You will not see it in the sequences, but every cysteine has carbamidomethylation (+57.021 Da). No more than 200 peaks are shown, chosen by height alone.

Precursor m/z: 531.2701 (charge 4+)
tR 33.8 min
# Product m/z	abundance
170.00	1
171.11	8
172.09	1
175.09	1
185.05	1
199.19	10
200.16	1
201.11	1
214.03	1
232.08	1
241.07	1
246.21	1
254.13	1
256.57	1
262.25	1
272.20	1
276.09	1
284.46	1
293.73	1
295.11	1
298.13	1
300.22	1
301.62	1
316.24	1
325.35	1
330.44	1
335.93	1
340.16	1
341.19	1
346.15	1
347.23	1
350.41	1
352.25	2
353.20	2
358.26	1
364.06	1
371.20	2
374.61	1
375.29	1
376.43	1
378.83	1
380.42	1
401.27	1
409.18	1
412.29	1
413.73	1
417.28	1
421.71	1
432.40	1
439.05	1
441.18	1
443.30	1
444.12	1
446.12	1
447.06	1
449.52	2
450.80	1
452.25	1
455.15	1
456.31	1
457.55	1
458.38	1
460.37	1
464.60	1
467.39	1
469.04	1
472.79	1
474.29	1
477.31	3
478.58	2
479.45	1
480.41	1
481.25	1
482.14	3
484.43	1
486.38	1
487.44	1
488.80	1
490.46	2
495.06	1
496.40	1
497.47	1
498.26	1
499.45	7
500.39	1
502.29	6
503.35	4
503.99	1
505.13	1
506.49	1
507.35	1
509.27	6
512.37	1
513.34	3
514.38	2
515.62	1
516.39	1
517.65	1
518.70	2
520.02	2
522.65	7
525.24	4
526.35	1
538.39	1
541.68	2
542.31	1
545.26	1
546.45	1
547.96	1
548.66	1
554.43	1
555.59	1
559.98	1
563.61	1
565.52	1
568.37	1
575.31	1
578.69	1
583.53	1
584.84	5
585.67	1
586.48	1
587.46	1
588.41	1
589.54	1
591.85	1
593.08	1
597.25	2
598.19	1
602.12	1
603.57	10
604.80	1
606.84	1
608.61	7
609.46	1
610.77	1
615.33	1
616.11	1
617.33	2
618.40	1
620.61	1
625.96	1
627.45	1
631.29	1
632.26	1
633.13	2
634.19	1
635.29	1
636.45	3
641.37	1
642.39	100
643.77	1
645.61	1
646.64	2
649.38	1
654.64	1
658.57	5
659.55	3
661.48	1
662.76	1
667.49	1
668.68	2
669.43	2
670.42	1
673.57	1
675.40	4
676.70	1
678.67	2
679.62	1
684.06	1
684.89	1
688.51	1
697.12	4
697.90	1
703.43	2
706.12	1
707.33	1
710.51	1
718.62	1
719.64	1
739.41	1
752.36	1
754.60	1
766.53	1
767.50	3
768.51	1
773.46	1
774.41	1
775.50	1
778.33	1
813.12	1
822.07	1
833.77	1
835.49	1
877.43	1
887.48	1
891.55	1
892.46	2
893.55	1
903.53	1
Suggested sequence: VVTAEDGTSHIDNLSAHLSR [99%]
PTMs: none
Calculated mass: 2121.0451 Da
Bond coverage: 3 of 19
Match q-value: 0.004
Precursor neutral mass: 2121.051 Da
Order not fixed by the main ion series: T3-A4, E5-H10, I11-R20
Peak assignments:
642.39: y18³⁺
199.19: b2
171.11: a2
499.45: b10²⁺
584.84: y16³⁺
597.25: b6-H2O

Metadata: Taxonomy: Cutibacterium granulosum DSM 20700. The protease used was trypsin. Acquired on Orbitrap Fusion Lumos with CID. Expect fragment mass errors of up to 0.5 m/z.